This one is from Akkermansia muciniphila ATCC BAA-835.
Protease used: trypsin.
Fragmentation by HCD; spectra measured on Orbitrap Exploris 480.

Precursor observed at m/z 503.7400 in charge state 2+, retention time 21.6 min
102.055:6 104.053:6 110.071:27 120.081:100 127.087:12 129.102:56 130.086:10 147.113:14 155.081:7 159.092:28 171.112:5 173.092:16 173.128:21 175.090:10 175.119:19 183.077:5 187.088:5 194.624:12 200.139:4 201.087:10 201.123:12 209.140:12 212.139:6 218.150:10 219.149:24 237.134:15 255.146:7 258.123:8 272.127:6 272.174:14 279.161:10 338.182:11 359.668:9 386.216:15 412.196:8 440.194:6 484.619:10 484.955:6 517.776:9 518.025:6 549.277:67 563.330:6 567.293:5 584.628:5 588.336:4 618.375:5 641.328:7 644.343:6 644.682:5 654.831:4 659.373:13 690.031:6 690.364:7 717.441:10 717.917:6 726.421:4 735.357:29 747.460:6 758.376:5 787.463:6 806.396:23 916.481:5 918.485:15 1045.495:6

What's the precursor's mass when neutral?
It comes to 1005.465 Da, via (m/z − 1.00728) × 2.

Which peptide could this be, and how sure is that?
EAAWYNPR (confidence 0.99)

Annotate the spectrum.
102.055 = a1; 159.092 = imm. W; 173.092 = a2; 175.119 = y1; 183.077 = b2-H2O; 201.087 = b2; 255.146 = y2-NH3; 272.127 = b3; 272.174 = y2; 359.668 = y5-NH3++; 386.216 = y3; 440.194 = b4-H2O; 549.277 = y4; 735.357 = y5; 806.396 = y6

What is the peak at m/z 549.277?
The ion y4 accounts for m/z 549.277: the last 4 residues (YNPR), charge 1+.

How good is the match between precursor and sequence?
That is an error of -1.4 ppm, since the calculated m/z is 503.7407.

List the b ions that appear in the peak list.
b2 and b3.